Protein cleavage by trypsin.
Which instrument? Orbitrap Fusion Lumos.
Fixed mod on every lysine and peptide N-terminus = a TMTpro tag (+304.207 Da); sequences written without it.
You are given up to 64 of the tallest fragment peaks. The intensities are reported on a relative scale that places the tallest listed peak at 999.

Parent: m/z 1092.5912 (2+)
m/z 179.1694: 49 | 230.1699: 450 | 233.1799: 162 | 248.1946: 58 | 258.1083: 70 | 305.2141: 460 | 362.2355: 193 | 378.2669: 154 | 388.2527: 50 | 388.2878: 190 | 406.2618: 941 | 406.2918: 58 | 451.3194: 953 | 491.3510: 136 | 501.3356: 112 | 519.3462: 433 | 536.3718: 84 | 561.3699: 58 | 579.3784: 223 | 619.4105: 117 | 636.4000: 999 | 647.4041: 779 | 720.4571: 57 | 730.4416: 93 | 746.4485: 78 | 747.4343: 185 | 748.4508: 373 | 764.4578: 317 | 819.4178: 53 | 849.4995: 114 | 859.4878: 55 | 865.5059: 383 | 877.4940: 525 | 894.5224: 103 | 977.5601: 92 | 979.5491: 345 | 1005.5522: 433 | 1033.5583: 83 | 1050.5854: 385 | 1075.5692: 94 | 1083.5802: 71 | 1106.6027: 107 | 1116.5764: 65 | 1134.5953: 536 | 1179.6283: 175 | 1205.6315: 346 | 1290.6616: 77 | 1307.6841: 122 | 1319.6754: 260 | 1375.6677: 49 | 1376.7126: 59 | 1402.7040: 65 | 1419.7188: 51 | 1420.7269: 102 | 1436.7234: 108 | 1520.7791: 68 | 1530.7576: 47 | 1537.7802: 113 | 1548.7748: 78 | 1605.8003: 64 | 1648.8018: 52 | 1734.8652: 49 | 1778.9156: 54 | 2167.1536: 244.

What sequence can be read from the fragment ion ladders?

The precursor ion (m/z 1092.5912, charge 2+) has a neutral mass of 2183.168 Da.

The y series is read from the C-terminus and starts from water plus a proton (19.018):
y1 451.3194: +432.3016 = K(+304.21)
y2 579.3784: +128.0590 = Q
y3 636.4000: +57.0216 = G
y4 764.4578: +128.0578 = Q
y5 865.5059: +101.0481 = T
y6 979.5491: +114.0432 = N
y7 1050.5854: +71.0363 = A
y8 1179.6283: +129.0429 = E
y9 1307.6841: +128.0558 = Q
y10 1436.7234: +129.0393 = E
y11 1537.7802: +101.0568 = T
y13 1778.9156: +241.1354 = possibly L/I + Q
Intact peptide (MH+) less the final y ion: 405.26 = T with the terminal +304.21

b series, reading in from the N-terminus, initial value a proton (1.007):
b1 406.2618: +405.2545 = T with the terminal +304.21
b2 519.3462: +113.0844 = L/I
b3 647.4041: +128.0579 = Q
b4 748.4508: +101.0467 = T
b5 877.4940: +129.0432 = E
b6 1005.5522: +128.0582 = Q
b7 1134.5953: +129.0431 = E
b8 1205.6315: +71.0362 = A
b9 1319.6754: +114.0439 = N
b10 1420.7269: +101.0515 = T
b11 1548.7748: +128.0479 = Q
b12 1605.8003: +57.0255 = G
Beyond the last b ion, up to the whole peptide (MH+, less water): 560.36 = possibly K(+304.21) + Q

The peptide that matches is TLQTEQEANTQGQK, with a calculated mass of 2183.168 Da. The ladders do not distinguish L from I.

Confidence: near certain
Annotated peaks: 451.3194 y1, 579.3784 y2, 636.4000 y3, 764.4578 y4, 865.5059 y5, 979.5491 y6, 1050.5854 y7, 1179.6283 y8, 1307.6841 y9, 1436.7234 y10, 1537.7802 y11, 1778.9156 y13, 406.2618 b1, 519.3462 b2, 647.4041 b3, 748.4508 b4, 877.4940 b5, 1005.5522 b6, 1134.5953 b7, 1205.6315 b8, 1319.6754 b9, 1420.7269 b10, 1548.7748 b11, 1605.8003 b12, 561.3699 y2-H2O, 746.4485 y4-H2O, 747.4343 y4-NH3, 1033.5583 y7-NH3, 1290.6616 y9-NH3, 1648.8018 y12-NH3, 501.3356 b2-H2O, 730.4416 b4-H2O, 859.4878 b5-H2O, 1116.5764 b7-H2O, 1402.7040 b10-H2O, 1530.7576 b11-H2O, 378.2669 a1, 491.3510 a2, 619.4105 a3, 720.4571 a4, 849.4995 a5, 977.5601 a6, 1106.6027 a7, 1520.7791 a11, 1083.5802 precursor-H2O^2+, 258.1083 internal EQ, 305.2141 cleaved tag